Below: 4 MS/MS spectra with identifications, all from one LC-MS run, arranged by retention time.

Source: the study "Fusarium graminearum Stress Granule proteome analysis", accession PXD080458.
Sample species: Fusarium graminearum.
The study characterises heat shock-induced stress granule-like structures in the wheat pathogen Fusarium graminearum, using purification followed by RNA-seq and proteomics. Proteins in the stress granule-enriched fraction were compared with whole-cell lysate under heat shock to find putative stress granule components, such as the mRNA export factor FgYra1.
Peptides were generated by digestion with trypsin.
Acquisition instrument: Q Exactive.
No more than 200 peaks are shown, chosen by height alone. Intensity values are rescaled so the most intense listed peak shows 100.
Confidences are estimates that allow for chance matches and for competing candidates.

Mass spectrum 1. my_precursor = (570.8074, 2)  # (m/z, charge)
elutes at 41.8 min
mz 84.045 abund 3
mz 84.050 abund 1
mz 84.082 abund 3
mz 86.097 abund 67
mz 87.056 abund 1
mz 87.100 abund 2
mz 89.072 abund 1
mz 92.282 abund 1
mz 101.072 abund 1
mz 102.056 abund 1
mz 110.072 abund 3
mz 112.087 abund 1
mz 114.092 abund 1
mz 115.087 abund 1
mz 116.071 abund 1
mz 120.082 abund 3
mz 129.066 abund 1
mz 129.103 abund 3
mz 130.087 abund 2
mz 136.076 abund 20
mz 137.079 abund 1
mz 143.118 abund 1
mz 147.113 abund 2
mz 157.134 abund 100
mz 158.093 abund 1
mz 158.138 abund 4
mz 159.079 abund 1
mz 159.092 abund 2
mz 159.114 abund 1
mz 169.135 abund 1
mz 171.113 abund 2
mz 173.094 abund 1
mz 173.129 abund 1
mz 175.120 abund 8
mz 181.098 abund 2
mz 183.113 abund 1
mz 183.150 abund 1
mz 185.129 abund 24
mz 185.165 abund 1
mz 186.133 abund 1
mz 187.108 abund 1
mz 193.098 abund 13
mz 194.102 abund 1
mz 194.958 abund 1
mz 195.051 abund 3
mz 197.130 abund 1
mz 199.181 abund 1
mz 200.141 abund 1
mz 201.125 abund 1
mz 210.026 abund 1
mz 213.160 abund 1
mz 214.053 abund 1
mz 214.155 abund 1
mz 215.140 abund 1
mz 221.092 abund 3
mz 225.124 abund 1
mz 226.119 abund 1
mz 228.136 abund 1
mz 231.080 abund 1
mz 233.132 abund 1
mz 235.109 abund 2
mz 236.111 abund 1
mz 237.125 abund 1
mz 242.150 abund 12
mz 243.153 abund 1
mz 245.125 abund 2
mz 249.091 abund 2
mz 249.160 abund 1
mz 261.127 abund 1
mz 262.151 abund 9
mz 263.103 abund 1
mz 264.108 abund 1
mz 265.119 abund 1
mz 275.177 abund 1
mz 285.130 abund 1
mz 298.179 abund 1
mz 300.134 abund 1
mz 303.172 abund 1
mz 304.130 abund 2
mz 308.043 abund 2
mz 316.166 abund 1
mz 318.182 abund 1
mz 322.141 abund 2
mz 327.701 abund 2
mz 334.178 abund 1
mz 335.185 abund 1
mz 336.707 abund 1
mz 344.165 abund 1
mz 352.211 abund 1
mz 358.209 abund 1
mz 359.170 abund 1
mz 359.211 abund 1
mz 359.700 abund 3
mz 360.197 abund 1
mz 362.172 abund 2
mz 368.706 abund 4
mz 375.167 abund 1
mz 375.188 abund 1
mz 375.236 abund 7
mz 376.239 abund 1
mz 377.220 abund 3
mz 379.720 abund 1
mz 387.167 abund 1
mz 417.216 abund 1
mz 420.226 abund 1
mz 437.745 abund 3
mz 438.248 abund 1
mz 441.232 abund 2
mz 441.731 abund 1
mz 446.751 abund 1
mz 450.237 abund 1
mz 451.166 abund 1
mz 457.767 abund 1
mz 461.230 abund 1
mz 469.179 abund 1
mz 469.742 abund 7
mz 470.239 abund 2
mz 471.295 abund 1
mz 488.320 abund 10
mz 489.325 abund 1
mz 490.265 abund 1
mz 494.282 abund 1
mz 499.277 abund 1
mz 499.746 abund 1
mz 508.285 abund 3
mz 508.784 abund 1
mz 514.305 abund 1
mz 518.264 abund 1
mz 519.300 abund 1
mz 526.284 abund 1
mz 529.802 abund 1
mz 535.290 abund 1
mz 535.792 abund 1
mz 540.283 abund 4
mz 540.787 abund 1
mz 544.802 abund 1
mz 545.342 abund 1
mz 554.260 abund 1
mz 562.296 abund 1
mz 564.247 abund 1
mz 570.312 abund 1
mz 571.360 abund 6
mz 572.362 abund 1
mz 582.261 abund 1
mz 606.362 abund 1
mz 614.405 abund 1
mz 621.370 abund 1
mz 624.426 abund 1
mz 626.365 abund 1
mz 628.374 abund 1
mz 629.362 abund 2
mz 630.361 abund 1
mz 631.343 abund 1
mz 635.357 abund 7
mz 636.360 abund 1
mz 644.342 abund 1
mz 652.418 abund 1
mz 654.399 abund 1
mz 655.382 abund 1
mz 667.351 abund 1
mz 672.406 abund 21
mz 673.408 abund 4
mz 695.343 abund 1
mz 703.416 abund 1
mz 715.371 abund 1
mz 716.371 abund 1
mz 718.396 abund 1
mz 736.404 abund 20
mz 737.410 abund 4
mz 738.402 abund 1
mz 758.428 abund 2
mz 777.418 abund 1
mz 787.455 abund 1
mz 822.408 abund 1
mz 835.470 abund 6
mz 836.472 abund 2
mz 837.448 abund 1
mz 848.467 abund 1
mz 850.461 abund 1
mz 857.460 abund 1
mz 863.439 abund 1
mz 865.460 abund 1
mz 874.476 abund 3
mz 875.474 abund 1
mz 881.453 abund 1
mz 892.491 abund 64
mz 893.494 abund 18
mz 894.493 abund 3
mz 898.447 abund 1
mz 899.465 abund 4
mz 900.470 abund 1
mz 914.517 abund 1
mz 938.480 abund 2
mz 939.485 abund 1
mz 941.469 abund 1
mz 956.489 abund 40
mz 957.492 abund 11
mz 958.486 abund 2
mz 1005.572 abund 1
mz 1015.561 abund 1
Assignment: AIGYTM[Oxidation]LLSR (near certain)
Calculated monoisotopic mass: 1139.6009 Da
Protein match: Translation initiation factor IF2/IF5 domain-containing protein (FUG_LOCUS179050, A0A2H3GNT0)
Fragment matches: {"86.10": "immonium L/I", "87.10": "immonium L/I isotope", "112.09": "immonium R-NH3", "136.08": "immonium Y", "137.08": "immonium Y isotope", "143.12": "internal-IG-CO", "157.13": "a(2)", "158.09": "y(1)-NH3", "158.14": "a(2) isotope", "171.11": "internal-IG", "173.13": "internal-LS-CO", "175.12": "y(1)", "183.11": "internal-LS-H2O", "185.13": "b(2)", "186.13": "b(2) isotope", "193.10": "internal-GY-CO", "194.10": "internal-GY-CO isotope", "201.13": "internal-LS", "214.16": "a(3)", "221.09": "internal-GY", "231.08": "internal-TM[Oxidation]-H2O", "233.13": "internal-M[Oxidation]L-CO", "237.13": "internal-YT-CO", "242.15": "b(3)", "243.15": "b(3) isotope", "245.13": "y(2)-NH3", "249.09": "internal-TM[Oxidation]", "261.13": "internal-M[Oxidation]L", "262.15": "y(2)", "265.12": "internal-YT", "304.13": "internal-GYT-H2O", "318.18": "y(5) 2+", "322.14": "internal-GYT", "334.18": "internal-IGY", "336.71": "y(6)-CH4SO 2+", "344.17": "internal-TM[Oxidation]L-H2O", "358.21": "y(3)-NH3", "359.70": "y(6)-H2O 2+", "362.17": "internal-TM[Oxidation]L", "368.71": "y(6) 2+", "375.24": "y(3)", "376.24": "y(3) isotope", "441.23": "y(7)-H2O 2+", "441.73": "y(7)-H2O 2+ isotope", "450.24": "y(7) 2+", "469.18": "internal-GYTM[Oxidation]", "469.74": "y(8)-H2O 2+", "471.30": "y(4)-NH3", "488.32": "y(4)", "489.33": "y(4) isotope", "526.28": "y(9)-H2O 2+", "535.29": "y(9) 2+", "535.79": "y(9) 2+ isotope", "562.30": "parent-NH3 2+", "571.36": "y(5)-CH4SO", "572.36": "y(5)-CH4SO isotope", "635.36": "y(5)", "636.36": "y(5) isotope", "672.41": "y(6)-CH4SO", "673.41": "y(6)-CH4SO isotope", "718.40": "y(6)-H2O", "736.40": "y(6)", "737.41": "y(6) isotope", "835.47": "y(7)-CH4SO", "836.47": "y(7)-CH4SO isotope", "881.45": "y(7)-H2O", "892.49": "y(8)-CH4SO", "893.49": "y(8)-CH4SO isotope", "894.49": "y(8)-CH4SO 2nd isotope", "899.47": "y(7)", "900.47": "y(7) isotope", "938.48": "y(8)-H2O", "939.49": "y(8)-H2O isotope", "956.49": "y(8)", "957.49": "y(8) isotope", "1005.57": "y(9)-CH4SO"}

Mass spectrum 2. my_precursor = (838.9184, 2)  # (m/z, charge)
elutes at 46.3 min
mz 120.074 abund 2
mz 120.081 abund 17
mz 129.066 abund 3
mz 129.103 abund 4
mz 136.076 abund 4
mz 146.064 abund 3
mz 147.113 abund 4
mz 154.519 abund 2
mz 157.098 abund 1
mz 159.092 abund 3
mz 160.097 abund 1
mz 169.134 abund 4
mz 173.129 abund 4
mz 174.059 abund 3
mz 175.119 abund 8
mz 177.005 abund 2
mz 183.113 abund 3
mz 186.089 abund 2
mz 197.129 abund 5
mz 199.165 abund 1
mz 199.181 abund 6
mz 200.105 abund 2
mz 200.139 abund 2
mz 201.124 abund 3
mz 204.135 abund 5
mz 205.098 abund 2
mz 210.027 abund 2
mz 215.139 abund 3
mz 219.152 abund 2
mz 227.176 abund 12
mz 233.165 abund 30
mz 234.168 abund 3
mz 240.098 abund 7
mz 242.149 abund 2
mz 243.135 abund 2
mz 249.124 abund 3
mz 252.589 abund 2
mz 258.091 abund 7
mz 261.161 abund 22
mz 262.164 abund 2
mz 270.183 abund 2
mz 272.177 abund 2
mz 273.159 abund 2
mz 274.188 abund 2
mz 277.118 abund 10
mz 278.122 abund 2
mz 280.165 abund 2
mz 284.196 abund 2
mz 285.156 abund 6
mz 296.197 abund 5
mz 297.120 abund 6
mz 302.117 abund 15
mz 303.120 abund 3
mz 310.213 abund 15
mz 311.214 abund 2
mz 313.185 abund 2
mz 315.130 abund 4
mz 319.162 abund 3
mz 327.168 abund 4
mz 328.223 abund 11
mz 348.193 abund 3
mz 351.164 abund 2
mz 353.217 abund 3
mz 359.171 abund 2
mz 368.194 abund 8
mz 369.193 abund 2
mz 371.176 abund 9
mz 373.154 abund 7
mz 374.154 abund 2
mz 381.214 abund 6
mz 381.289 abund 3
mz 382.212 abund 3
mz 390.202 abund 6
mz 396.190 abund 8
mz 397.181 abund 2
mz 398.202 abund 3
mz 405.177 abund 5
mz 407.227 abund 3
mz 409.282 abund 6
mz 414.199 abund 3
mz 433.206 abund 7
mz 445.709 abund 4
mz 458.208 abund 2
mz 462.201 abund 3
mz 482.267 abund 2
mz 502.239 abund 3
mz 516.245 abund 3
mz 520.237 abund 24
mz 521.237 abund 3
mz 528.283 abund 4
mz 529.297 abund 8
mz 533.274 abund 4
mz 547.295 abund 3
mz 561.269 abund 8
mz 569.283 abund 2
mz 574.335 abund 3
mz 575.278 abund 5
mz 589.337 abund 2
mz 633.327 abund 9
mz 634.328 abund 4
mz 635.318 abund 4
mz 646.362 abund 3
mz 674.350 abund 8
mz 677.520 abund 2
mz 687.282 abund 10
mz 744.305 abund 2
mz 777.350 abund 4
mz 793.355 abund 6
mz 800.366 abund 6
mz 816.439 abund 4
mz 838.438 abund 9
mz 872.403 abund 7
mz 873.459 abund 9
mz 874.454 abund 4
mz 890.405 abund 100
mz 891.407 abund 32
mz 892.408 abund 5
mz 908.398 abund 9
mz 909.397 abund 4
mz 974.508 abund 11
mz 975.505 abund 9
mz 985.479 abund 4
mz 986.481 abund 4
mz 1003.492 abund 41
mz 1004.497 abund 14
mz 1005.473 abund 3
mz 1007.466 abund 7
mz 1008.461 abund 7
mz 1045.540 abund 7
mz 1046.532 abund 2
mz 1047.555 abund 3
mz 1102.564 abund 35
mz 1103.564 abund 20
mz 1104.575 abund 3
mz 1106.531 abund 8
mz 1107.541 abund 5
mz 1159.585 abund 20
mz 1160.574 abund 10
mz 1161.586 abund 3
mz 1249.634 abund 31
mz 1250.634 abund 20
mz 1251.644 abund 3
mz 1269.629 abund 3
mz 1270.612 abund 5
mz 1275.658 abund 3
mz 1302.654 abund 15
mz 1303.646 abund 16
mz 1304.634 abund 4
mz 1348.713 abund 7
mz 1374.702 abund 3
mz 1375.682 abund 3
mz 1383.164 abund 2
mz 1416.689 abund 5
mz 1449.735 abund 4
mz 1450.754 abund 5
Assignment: IFEQGVLPC[Carbamidomethyl]ISNDGK (near certain)
Calculated monoisotopic mass: 1675.8240 Da
Protein match: UDP-N-acetylglucosamine diphosphorylase (FUG_LOCUS258035, A0A2H3HQG1)
Fragment matches: {"120.08": "immonium F", "129.10": "y(1)-H2O", "147.11": "y(1)", "157.10": "internal-GV", "173.13": "internal-IS-CO", "183.11": "internal-IS-H2O", "186.09": "internal-QG", "201.12": "internal-IS", "204.14": "y(2)", "233.17": "a(2)", "234.17": "a(2) isotope", "249.12": "internal-FE-CO", "258.09": "internal-PC[Carbamidomethyl]", "261.16": "b(2)", "262.16": "b(2) isotope", "270.18": "internal-GVL", "277.12": "internal-FE", "278.12": "internal-FE isotope", "285.16": "internal-QGV", "297.12": "internal-EQG-H2O", "310.21": "internal-VLP", "311.21": "internal-VLP isotope", "315.13": "internal-EQG", "319.16": "y(3)", "371.18": "internal-LPC[Carbamidomethyl]", "390.20": "b(3)", "397.18": "y(7) 2+", "405.18": "internal-FEQ", "414.20": "internal-EQGV", "433.21": "y(4)", "445.71": "y(8) 2+", "458.21": "internal-PC[Carbamidomethyl]IS", "462.20": "internal-FEQG", "520.24": "y(5)", "521.24": "y(5) isotope", "575.28": "b(5)", "633.33": "y(6)", "634.33": "y(6) isotope", "635.32": "y(12)-H2O 2+", "646.36": "a(6)", "674.35": "b(6)", "687.28": "internal-PC[Carbamidomethyl]ISND", "793.36": "y(7)", "872.40": "y(8)-H2O", "890.41": "y(8)", "891.41": "y(8) isotope", "892.41": "y(8) 2nd isotope", "985.48": "y(9)-H2O", "986.48": "y(9)-H2O isotope", "1003.49": "y(9)", "1004.50": "y(9) isotope", "1102.56": "y(10)", "1103.56": "y(10) isotope", "1104.58": "y(10) 2nd isotope", "1159.59": "y(11)", "1269.63": "y(12)-H2O", "1270.61": "y(12)-NH3", "1416.69": "y(13)"}

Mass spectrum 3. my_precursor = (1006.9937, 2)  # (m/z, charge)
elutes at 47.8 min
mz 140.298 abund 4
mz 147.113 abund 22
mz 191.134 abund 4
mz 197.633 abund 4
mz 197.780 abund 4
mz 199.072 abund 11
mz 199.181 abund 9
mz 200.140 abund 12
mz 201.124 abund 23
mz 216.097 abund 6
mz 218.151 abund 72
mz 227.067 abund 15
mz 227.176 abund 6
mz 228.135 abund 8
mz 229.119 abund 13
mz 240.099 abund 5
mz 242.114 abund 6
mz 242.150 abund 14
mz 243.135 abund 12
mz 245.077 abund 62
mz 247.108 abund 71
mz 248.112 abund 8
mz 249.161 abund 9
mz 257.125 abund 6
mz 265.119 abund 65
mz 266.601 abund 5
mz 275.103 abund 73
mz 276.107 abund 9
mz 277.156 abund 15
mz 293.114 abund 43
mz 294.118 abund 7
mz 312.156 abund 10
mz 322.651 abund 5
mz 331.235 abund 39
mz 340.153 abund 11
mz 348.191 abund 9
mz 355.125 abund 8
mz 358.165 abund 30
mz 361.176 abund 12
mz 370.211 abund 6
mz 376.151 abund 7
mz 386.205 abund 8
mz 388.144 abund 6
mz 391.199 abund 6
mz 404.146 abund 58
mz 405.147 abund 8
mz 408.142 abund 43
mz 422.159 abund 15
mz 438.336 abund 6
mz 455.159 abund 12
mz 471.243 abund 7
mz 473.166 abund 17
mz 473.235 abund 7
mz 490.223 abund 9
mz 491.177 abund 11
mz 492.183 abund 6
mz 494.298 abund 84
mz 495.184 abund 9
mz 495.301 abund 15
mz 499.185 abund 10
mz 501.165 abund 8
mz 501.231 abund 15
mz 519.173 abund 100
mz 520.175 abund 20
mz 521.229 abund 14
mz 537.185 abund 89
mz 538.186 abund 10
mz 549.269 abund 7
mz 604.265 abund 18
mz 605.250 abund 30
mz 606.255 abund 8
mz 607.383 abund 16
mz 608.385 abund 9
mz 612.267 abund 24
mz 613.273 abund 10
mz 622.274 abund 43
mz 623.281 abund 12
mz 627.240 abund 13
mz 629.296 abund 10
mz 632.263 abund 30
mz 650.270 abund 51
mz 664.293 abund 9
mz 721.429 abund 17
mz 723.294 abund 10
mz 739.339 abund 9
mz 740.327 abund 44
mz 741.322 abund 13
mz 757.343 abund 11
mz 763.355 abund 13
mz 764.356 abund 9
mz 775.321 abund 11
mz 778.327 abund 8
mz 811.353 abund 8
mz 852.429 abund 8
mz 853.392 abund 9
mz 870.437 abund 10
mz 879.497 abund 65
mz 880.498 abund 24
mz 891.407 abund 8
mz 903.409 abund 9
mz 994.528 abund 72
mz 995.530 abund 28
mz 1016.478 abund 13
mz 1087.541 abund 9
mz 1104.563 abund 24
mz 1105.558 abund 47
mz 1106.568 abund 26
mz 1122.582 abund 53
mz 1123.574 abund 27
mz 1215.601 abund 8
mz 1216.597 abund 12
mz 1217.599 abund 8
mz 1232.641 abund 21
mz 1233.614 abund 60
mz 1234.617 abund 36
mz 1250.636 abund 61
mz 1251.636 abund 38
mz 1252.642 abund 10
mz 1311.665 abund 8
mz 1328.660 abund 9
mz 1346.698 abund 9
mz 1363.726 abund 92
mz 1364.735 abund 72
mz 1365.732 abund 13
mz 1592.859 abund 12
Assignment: EYEDILQQDGTNIYIAK (near certain)
Calculated monoisotopic mass: 2011.9739 Da
Protein match: ER membrane protein complex subunit 2 (FUG_LOCUS343179, A0A2H3HEY4)
Fragment matches: {"147.11": "y(1)", "199.18": "internal-IL-CO", "200.14": "y(2)-H2O", "201.12": "y(2)-NH3", "216.10": "internal-TN", "218.15": "y(2)", "227.07": "internal-ED-H2O", "227.18": "internal-IL", "228.14": "internal-NI", "229.12": "internal-DI", "242.15": "internal-LQ", "245.08": "internal-ED", "249.16": "internal-IY-CO", "257.13": "internal-QQ", "265.12": "a(2)", "275.10": "b(2)-H2O", "276.11": "b(2)-H2O isotope", "277.16": "internal-IY", "293.11": "b(2)", "294.12": "b(2) isotope", "331.24": "y(3)", "340.15": "internal-EDI-H2O", "348.19": "internal-YIA", "358.17": "internal-EDI", "370.21": "internal-LQQ", "386.21": "internal-GTNI", "388.14": "internal-DGTN", "391.20": "internal-NIY", "404.15": "b(3)-H2O", "405.15": "b(3)-H2O isotope", "408.14": "internal-YED", "422.16": "b(3)", "471.24": "internal-EDIL", "494.30": "y(4)", "495.30": "y(4) isotope", "519.17": "b(4)-H2O", "520.18": "b(4)-H2O isotope", "521.23": "internal-YEDI", "537.19": "b(4)", "538.19": "b(4) isotope", "607.38": "y(5)", "608.39": "y(5) isotope", "622.27": "a(5)", "623.28": "a(5) isotope", "632.26": "b(5)-H2O", "650.27": "b(5)", "721.43": "y(6)", "763.36": "b(6)", "764.36": "b(6) isotope", "852.43": "y(15)-NH3 2+", "879.50": "y(8)", "880.50": "y(8) isotope", "891.41": "b(7)", "994.53": "y(9)", "995.53": "y(9) isotope", "1104.56": "y(10)-H2O", "1105.56": "y(10)-NH3", "1106.57": "y(10)-NH3 isotope", "1122.58": "y(10)", "1232.64": "y(11)-H2O", "1233.61": "y(11)-NH3", "1234.62": "y(11)-NH3 isotope", "1250.64": "y(11)", "1251.64": "y(11) isotope", "1252.64": "y(11) 2nd isotope", "1346.70": "y(12)-NH3", "1363.73": "y(12)", "1364.74": "y(12) isotope", "1365.73": "y(12) 2nd isotope"}

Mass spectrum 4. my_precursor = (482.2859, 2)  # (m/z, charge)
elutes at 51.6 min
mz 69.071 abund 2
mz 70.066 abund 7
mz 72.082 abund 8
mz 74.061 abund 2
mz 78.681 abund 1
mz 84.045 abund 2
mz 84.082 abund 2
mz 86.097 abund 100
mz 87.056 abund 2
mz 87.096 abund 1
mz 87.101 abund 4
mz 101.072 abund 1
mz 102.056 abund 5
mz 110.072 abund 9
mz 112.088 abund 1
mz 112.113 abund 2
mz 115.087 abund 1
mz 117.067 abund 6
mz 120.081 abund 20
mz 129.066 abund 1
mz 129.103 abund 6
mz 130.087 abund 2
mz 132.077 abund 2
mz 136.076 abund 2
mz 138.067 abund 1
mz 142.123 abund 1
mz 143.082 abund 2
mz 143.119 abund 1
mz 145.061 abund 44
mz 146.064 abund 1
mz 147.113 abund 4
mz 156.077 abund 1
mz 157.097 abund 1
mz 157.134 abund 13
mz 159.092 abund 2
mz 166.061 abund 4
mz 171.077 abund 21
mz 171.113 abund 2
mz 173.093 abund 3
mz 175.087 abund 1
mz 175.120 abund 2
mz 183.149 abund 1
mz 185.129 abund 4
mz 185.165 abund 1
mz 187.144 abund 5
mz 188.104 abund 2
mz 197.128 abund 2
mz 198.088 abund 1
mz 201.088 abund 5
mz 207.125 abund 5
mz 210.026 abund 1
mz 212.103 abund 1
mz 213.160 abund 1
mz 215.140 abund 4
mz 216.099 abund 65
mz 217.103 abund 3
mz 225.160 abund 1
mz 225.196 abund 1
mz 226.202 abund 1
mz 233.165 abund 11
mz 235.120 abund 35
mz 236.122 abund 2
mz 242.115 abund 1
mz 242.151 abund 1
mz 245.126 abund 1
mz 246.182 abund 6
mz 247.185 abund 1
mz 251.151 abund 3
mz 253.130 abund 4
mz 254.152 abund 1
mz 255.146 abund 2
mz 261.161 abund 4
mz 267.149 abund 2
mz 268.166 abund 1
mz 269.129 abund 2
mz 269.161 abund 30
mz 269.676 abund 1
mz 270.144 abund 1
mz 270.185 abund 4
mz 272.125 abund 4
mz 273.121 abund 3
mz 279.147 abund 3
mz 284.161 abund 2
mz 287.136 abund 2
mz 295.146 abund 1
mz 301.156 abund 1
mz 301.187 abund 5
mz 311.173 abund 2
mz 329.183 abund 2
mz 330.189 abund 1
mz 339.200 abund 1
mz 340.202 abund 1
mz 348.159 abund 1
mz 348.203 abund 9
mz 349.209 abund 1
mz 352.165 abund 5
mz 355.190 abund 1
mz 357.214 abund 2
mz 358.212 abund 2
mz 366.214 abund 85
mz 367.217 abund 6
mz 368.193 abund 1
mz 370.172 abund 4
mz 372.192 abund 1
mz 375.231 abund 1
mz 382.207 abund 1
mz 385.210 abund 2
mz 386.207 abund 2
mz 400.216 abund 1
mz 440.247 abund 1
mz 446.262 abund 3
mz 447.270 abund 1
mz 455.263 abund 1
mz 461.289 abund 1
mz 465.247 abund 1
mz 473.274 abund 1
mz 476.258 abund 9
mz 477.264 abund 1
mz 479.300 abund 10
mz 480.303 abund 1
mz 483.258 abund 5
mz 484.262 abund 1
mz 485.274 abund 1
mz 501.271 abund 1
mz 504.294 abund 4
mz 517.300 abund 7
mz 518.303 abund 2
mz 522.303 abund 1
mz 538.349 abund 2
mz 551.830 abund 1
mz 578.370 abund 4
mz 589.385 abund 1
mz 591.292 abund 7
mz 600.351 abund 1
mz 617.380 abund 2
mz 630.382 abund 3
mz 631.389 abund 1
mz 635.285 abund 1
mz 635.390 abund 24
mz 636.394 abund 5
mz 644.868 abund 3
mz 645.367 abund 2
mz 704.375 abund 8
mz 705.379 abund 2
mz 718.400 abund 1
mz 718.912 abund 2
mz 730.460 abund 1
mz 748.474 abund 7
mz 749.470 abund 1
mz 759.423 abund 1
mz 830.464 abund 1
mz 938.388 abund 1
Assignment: SGALGVLPHL (near certain)
Calculated monoisotopic mass: 962.5549 Da
Protein match: Thioredoxin peroxidase (FG08677.1, V6RKY8)
Fragment matches: {"70.07": "immonium P", "72.08": "immonium V", "86.10": "immonium L/I", "87.10": "immonium L/I isotope", "101.07": "internal-GA-CO", "110.07": "immonium H", "117.07": "a(2)", "129.07": "internal-GA", "129.10": "internal-GV-CO", "143.12": "internal-LG-CO", "145.06": "b(2)", "146.06": "b(2) isotope", "157.10": "internal-GV", "157.13": "internal-AL-CO", "171.11": "internal-LG", "185.13": "internal-AL", "185.17": "internal-VL-CO", "188.10": "a(3)", "198.09": "b(3)-H2O", "207.13": "internal-PH-CO", "213.16": "internal-VL", "216.10": "b(3)", "217.10": "b(3) isotope", "235.12": "internal-PH", "236.12": "internal-PH isotope", "242.15": "internal-GAL", "251.15": "y(2)-H2O", "269.16": "y(2)", "301.19": "a(4)", "311.17": "b(4)-H2O", "329.18": "b(4)", "348.20": "y(3)-H2O", "349.21": "y(3)-H2O isotope", "358.21": "a(5)", "366.21": "y(3)", "367.22": "y(3) isotope", "368.19": "b(5)-H2O", "386.21": "b(5)", "447.27": "internal-VLPH", "461.29": "y(4)-H2O", "479.30": "y(4)", "480.30": "y(4) isotope", "485.27": "b(6)", "578.37": "y(5)", "635.39": "y(6)", "636.39": "y(6) isotope", "748.47": "y(7)"}